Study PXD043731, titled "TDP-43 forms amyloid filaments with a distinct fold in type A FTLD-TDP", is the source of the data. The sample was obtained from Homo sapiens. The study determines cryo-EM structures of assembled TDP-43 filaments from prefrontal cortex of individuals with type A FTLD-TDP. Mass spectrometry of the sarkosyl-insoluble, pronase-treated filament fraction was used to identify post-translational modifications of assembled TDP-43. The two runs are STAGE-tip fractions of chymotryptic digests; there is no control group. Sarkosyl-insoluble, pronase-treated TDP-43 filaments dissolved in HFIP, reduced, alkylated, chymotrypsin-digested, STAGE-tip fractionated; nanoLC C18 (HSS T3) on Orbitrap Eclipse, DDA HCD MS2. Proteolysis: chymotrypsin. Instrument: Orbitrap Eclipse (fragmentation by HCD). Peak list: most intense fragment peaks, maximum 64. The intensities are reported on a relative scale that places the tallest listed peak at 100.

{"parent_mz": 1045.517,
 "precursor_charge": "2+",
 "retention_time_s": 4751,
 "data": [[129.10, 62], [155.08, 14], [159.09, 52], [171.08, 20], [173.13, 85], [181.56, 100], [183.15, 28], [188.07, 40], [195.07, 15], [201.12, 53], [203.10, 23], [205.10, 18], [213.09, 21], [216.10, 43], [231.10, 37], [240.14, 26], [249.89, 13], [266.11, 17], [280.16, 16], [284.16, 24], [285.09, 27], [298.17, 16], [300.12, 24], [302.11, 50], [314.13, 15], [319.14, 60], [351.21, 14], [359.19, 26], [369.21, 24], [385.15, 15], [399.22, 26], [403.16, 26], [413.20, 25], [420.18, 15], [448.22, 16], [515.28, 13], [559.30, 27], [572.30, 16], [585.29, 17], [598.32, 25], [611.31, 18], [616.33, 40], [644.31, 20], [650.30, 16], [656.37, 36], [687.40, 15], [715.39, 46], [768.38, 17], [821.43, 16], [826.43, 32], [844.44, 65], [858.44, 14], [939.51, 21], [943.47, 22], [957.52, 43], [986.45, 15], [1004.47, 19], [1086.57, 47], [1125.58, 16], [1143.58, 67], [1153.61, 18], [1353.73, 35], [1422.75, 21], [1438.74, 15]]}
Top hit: TVTEKGVEIEGPLSTETNW
Probability correct: 0.99
PTMs: none; Protein: Proteasome subunit beta type-4 (PSMB4, P28070); Species: Homo sapiens; Neutral mass: 2089.019 Da; Residues whose order the peaks leave open: T1-V2, T3-K5, P12-L13, S14-E16
Peak annotations: int. GP = 155.08; imm. W = 159.09; a2 = 173.13; b2 = 201.12; int. TE-CO = 203.10; y1 = 205.10; int. TE-H2O = 213.09; int. TN = 216.10; int. TE = 231.10; int. PLS-H2O = 280.16; b3-H2O = 284.16; int. PLS = 298.17; y2-NH3 = 302.11; y2 = 319.14; int. TEK = 359.19; int. GVEI = 399.22; y3-NH3 = 403.16; b4-H2O = 413.20; y3 = 420.18; b5 = 559.30; b11^2+ = 572.30; b6-H2O = 598.32; b6 = 616.33; a7 = 687.40; b7 = 715.39; b8-H2O = 826.43; b8 = 844.44; b9-H2O = 939.51; b18^2+ = 943.47; b9 = 957.52; y9-H2O = 986.45; y9 = 1004.47; b10 = 1086.57; b11-H2O = 1125.58; b11 = 1143.58; b13 = 1353.73; b14-H2O = 1422.75